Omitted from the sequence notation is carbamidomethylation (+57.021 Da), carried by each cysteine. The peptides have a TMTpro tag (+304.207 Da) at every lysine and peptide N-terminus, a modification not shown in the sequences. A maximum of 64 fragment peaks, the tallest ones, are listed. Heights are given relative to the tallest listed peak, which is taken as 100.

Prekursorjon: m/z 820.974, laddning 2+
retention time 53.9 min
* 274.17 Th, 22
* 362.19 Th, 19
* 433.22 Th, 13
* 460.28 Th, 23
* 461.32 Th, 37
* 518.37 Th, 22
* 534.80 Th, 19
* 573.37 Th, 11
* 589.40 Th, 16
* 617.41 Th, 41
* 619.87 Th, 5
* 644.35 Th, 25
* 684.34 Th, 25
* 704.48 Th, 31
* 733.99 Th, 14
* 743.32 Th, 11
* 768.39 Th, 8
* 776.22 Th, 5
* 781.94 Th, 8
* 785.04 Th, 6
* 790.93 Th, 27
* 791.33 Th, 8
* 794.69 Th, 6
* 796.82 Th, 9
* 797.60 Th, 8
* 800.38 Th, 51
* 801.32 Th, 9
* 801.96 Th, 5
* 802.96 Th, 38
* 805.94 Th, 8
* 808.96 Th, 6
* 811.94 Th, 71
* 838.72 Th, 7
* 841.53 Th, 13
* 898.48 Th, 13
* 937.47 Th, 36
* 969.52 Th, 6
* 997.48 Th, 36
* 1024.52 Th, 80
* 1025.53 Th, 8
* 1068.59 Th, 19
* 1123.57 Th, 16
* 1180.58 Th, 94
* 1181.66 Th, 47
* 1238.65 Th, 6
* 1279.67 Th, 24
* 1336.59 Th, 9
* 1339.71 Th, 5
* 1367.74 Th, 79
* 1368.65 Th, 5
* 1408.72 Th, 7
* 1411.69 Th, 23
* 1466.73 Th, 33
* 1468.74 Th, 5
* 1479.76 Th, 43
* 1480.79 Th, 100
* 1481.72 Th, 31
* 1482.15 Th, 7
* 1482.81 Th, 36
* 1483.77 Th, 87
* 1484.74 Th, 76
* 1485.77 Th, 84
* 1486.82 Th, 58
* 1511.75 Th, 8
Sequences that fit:
1. GVGVSHGVAIGEVR, confident, 99%
Modifications: only the fixed ones
Share of listed intensity explained: 55%
Bond coverage: 13 of 13
Neutral mass: 1639.933 Da
Order not fixed by the main ion series: none
Assignments:
274.17,y2
362.19,b1
433.22,a2
460.28,y4
461.32,b2
518.37,b3
534.80,b9^2+
573.37,y5
589.40,a4
617.41,b4
619.87,b11^2+
644.35,y6
684.34,b12^2+
704.48,b5
733.99,b13^2+
743.32,y7
800.38,y8
801.32,y8 13C
811.94,precursor-H2O^2+
841.53,b6
898.48,b7
937.47,y9
969.52,a8
997.48,b8
1024.52,y10
1025.53,y10 13C
1068.59,b9
1123.57,y11
1180.58,y12
1238.65,b11
1279.67,y13
1339.71,a12
1367.74,b12
1368.65,b12 13C
1466.73,b13

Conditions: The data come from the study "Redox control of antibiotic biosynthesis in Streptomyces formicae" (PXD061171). Sample from Streptomyces formicae. Experimental condition: material: whole-cell biomass; medium: SFM agar; time: 5 days growth. Proteolysis was carried out with trypsin. The measurements used Orbitrap Eclipse as the mass spectrometer and CID for fragmentation. Fragments were measured at unit resolution, so match them within 0.5 m/z.